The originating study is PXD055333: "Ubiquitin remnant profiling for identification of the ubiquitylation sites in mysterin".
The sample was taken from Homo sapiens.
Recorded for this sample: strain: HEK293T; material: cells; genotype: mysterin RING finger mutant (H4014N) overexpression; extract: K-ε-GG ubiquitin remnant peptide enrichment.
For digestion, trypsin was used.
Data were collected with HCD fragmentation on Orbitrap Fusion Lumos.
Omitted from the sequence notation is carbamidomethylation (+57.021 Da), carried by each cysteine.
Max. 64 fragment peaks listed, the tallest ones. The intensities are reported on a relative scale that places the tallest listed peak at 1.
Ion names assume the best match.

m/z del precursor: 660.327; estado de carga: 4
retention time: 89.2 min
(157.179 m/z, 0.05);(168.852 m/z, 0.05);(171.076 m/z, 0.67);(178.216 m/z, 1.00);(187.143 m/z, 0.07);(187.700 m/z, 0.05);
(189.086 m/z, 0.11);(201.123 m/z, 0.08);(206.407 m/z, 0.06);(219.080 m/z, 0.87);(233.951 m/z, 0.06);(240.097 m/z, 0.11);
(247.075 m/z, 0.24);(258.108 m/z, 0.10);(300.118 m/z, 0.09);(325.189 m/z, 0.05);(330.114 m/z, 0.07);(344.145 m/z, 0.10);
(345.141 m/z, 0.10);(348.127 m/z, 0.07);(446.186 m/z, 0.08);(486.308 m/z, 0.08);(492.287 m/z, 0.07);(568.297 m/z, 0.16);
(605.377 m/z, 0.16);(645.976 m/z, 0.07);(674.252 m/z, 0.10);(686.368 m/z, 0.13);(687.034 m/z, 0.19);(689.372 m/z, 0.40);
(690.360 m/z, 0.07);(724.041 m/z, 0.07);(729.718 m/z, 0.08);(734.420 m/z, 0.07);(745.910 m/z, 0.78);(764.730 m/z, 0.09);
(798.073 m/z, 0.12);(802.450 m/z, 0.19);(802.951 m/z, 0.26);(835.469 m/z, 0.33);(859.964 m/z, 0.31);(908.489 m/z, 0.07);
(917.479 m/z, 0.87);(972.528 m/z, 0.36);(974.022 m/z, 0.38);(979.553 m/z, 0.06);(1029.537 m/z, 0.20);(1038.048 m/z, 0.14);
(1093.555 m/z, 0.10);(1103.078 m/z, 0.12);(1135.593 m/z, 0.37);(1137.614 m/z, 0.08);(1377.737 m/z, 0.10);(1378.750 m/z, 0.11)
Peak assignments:
m/z 492.29: y4
m/z 605.38: y5 +I
m/z 734.42: y6 +E
m/z 835.47: y7 +T
m/z 972.53: y8 +H
m/z 1135.59: y9 +Y
m/z 568.30: y9^2
m/z 1377.74: y10 +K[GG]
m/z 689.37: y10^2
m/z 745.91: y11^2 +L
m/z 802.45: y12^2 +I
m/z 859.96: y13^2 +D
m/z 917.48: y14^2 +D
m/z 974.02: y15^2 +L
m/z 1038.05: y16^2 +Q
m/z 798.07: y19^3 +TSE
m/z 247.08: b2 +DM
m/z 348.13: b3 +T
m/z 1029.54: y16-NH3^2
m/z 1093.56: y17-H2O^2
m/z 330.11: b3-H2O
m/z 674.25: b6-H2O
m/z 219.08: a2
m/z 171.08: int(TS-H2O)
m/z 189.09: int(TS)
m/z 240.10: int(EQ-H2O)
m/z 258.11: int(EQ)
m/z 344.15: int(LDD)
m/z 345.14: int(SEQ)
m/z 446.19: int(TSEQ)
m/z 802.95: y12^2 isotope
m/z 1378.75: y10 isotope
Leading candidate: DMTSEQLDDILK[GG]YHTEIVFAR
Assignment confidence: very strong, 99%
Modified residues: a diglycine remnant of ubiquitin on K12
Chemical formula: C115H180N30O39S
Calculated mass: 2637.2745 Da
Intensity explained: 75%
Bonds covered: 15 of 20
Taxon: Homo sapiens